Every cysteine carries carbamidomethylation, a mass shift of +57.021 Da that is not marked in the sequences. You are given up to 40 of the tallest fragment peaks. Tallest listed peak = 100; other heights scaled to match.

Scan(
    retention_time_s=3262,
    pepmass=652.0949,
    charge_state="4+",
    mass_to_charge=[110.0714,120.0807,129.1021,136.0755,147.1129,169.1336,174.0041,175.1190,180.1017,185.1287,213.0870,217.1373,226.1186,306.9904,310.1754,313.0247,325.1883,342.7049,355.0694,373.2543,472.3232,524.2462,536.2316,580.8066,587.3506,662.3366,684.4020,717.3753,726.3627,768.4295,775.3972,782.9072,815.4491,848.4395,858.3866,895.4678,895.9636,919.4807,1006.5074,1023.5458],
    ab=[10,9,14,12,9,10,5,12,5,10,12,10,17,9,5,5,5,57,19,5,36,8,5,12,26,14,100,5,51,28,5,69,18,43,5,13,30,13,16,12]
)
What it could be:
* VTDHATTALLHYQLPQMPDVVVR isolated at M+1 (0.90)
Modifications: none
Molecular formula: C116H186N32O34S
Backbone bonds with an ion: 12 of 22
Protein: Mediator of RNA polymerase II transcription subunit 27 (MED27, Q6P2C8)
Protein's organism: Homo sapiens
Residues whose order the peaks leave open: V1-A5, T6-L10, P15-Q16
Ions assigned:
y1	175.12
y3	373.25
y4	472.32
y5	587.35
y6	684.40
y6++	342.70
y7	815.45
b5	524.25
b10	1023.55
b11++	580.81
b12++	662.34
b13++	726.36
b14++	782.91
b16++	895.47
internal-AL	185.13
internal-PD	213.09
internal-PQ	226.12
H immonium	110.07
Y immonium	136.08
b16++ isotope	895.96

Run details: Taxonomy: Homo sapiens. Digestion enzyme: trypsin. Fragmentation used: HCD.